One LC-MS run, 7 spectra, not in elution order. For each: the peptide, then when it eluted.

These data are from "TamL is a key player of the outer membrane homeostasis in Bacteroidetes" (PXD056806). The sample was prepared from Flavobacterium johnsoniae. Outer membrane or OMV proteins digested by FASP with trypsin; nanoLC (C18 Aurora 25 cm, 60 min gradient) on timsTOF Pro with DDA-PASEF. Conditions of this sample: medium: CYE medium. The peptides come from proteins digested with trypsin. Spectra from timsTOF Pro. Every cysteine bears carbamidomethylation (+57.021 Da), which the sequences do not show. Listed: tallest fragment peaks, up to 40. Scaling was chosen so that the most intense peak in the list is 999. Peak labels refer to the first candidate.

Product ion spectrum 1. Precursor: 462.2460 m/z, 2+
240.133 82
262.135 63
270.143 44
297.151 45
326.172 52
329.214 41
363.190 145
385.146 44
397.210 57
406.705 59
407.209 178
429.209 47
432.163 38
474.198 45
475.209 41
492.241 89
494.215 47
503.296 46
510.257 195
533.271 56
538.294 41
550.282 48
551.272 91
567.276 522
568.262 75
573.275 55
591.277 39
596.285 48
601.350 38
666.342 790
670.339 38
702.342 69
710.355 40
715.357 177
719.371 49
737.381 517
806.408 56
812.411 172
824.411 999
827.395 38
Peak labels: 363.190 = y3 +ESK, 510.257 = y4 +F, 567.276 = y5 +G, 666.342 = y6 +V, 737.381 = y7 +A, 824.411 = y8 +S, 492.241 = y4-H2O, 719.371 = y7-H2O, 806.408 = y8-H2O, 240.133 = b3-H2O
Call: VSAVGFESK (99%)
RT: 23.7 min

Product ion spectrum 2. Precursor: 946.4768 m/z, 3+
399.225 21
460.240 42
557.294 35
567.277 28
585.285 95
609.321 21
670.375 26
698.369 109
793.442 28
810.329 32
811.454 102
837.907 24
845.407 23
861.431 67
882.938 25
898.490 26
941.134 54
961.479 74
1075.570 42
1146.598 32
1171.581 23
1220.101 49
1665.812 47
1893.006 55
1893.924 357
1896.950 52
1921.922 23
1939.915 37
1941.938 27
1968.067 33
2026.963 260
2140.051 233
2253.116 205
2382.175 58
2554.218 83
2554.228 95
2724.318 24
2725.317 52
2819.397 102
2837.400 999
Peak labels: 460.240 = y4, 861.431 = y8, 1075.570 = y10 +LT, 1146.598 = y11 +A, 609.321 = y12 2+ +A, 1939.915 = y19, 2026.963 = y20 +S, 2140.051 = y21 +L, 2253.116 = y22 +L, 2382.175 = y23 +E, 1220.101 = y24 2+ +G, 2554.218 = y25 +D, 2724.318 = y27 +GL, 399.225 = b4, 585.285 = b6 +GE, 698.369 = b7 +L, 811.454 = b8 +L, 898.490 = b9 +S, 1171.581 = b12 +DSA, 1921.922 = y19-H2O, 567.277 = b6-H2O, 793.442 = b8-H2O, 557.294 = a6, 670.375 = a7, 2837.400 = p, 2725.317 = y27 isotope
Call: LGLDGELLSDSASFNTAALTGESKPDTK (99%)
RT: 74.2 min

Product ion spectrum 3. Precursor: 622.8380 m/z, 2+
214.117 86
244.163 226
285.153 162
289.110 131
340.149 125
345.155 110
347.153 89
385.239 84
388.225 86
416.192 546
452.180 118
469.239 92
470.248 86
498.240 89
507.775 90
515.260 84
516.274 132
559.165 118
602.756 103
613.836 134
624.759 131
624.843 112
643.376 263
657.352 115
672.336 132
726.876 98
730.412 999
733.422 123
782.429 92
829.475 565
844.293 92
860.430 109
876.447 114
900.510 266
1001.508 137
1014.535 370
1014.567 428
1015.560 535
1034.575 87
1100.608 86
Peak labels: 244.163 = y2 +PK, 643.376 = y6, 730.412 = y7 +S, 829.475 = y8 +V, 900.510 = y9 +A, 1014.567 = y10 +N, 507.775 = y10 2+, 345.155 = b3 +MVN, 416.192 = b4 +A, 515.260 = b5 +V, 1001.508 = b10, 498.240 = b5-NH3, 613.836 = p-H2O 2+, 214.117 = int VN, 285.153 = int VNA, 289.110 = int SNS
Call: MVNAVSNSVVPK (99%)
RT: 36.4 min

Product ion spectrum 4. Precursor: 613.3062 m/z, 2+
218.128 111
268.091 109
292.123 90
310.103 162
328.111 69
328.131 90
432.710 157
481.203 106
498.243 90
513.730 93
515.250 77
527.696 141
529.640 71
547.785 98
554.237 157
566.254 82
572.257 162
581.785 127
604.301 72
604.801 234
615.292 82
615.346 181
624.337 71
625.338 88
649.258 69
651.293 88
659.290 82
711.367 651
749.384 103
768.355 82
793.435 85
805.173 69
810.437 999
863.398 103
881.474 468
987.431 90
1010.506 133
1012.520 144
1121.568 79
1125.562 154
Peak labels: 624.337 = y5, 711.367 = y6 +S, 810.437 = y7 +V, 881.474 = y8 +A, 515.250 = b5, 328.111 = b3-NH3, 604.301 = p-H2O 2+, 604.801 = p-NH3 2+
Call: NTEAVSYINSK (99%)
RT: 24.6 min

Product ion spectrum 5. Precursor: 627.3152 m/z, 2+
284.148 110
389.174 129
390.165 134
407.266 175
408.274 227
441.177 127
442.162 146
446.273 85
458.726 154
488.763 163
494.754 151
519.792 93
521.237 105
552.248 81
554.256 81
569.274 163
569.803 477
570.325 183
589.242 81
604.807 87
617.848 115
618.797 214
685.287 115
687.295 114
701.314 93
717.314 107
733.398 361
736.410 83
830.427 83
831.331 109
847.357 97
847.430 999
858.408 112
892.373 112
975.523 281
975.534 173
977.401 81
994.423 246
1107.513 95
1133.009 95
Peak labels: 407.266 = y3 +FIK, 570.325 = y4 +Y, 733.398 = y5 +Y, 847.430 = y6 +N, 975.534 = y7 +K, 569.803 = y8 2+ +Y, 521.237 = b4, 847.357 = b6 +YY, 994.423 = b7 +F, 1107.513 = b8 +I, 554.256 = b8 2+, 389.174 = b3-H2O, 390.165 = b3-NH3, 977.401 = b7-NH3, 618.797 = p-NH3 2+, 441.177 = int NYY, 569.274 = int YKNY
Call: DYKNYYFIK (99%)
RT: 49.4 min

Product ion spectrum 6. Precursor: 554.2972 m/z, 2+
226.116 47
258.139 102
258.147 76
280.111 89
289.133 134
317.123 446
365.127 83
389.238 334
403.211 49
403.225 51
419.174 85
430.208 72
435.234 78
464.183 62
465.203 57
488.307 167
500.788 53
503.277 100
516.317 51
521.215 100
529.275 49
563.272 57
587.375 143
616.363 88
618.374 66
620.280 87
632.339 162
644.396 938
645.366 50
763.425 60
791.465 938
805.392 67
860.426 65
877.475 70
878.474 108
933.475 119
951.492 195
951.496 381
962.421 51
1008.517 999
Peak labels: 389.238 = y3 +LEK, 488.307 = y4 +V, 587.375 = y5 +V, 644.396 = y6 +G, 791.465 = y7 +F, 951.496 = y8 +C, 1008.517 = y9 +G, 317.123 = b3 +VGC, 521.215 = b5 +FG, 620.280 = b6 +V, 258.147 = y2-H2O, 933.475 = y8-H2O, 289.133 = a3, 365.127 = int GCF
Call: VGCFGVVLEK (99%)
RT: 56.3 min

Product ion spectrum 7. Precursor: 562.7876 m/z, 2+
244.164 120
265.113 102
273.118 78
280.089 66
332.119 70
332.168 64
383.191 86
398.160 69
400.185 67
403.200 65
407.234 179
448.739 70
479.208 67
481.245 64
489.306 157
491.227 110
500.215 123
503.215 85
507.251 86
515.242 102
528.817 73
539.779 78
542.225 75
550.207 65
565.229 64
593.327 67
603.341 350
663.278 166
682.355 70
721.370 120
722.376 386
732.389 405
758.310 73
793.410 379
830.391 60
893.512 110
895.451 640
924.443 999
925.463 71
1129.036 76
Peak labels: 244.164 = y2 +PK, 407.234 = y3 +Y, 593.327 = y5 +SV, 722.376 = y6 +E, 793.410 = y7 +A, 924.443 = y8 +M, 332.168 = b3 +TVM, 403.200 = b4 +A
Call: TVMAESVYPK (99%)
RT: 33.6 min